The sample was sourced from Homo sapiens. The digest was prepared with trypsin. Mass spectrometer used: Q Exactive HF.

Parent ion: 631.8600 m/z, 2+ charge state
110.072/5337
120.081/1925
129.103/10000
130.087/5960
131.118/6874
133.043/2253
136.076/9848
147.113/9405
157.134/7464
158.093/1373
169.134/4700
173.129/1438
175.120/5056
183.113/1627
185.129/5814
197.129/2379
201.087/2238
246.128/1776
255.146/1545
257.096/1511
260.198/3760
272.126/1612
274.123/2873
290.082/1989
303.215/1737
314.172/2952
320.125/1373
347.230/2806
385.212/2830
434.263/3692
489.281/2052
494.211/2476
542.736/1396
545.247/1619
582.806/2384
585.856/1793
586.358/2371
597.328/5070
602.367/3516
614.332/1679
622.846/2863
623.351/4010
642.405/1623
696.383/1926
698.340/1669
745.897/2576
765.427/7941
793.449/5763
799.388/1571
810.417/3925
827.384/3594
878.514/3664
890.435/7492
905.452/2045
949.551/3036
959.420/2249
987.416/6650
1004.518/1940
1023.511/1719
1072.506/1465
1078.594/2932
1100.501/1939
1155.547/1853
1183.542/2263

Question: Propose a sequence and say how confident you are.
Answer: LAEALYIADRK
Confidence: confident

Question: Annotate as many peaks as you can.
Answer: y1-H2O (129.103); y1-NH3 (130.087); immonium Y (136.076); y1 (147.113); a2 (157.134); b2 (185.129); internal-AEA (272.126); y2 (303.215); b3 (314.172); b4 (385.212); y4 (489.281); y5 (602.367); prec-NH3++ (623.351); y6 (765.427); y7 (878.514); y8 (949.551); y9 (1078.594)